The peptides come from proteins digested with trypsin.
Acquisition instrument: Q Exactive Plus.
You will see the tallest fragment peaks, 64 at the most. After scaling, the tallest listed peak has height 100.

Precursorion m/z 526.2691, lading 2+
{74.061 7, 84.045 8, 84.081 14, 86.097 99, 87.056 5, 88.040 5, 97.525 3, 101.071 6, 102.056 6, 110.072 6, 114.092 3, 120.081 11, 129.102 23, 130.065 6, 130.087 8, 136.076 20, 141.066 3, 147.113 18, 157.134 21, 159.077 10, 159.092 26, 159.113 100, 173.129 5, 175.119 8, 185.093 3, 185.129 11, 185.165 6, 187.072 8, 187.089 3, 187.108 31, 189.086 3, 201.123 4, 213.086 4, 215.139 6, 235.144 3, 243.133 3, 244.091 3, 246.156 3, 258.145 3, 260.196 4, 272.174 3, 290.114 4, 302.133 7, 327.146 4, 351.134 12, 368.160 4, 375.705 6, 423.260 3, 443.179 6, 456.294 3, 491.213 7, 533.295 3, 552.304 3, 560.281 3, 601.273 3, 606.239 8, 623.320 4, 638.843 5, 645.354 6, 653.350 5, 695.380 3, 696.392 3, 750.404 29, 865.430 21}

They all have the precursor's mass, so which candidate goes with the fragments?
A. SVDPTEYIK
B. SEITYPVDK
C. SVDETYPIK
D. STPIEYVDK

A: SVDPTEYIK.

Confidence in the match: 0.99
Assignments: y1 +K = 147.113, y2 +I = 260.196, y3 +Y = 423.260, y4 +E = 552.304, y5 +T = 653.350, y6 +P = 750.404, y6++ = 375.705, y7 +D = 865.430, b2 +SV = 187.108, b3 +D = 302.133, y1-H2O = 129.102, y1-NH3 = 130.087, a2 = 159.113, int DP-CO = 185.093, int DP = 213.086, int DPTE = 443.179, int PTEY = 491.213, Imm-T = 74.061, Imm-E-H2O = 84.045, Imm-K-NH3 = 84.081, Imm-L/I = 86.097, Imm-D = 88.040, Imm-E = 102.056, Imm-Y = 136.076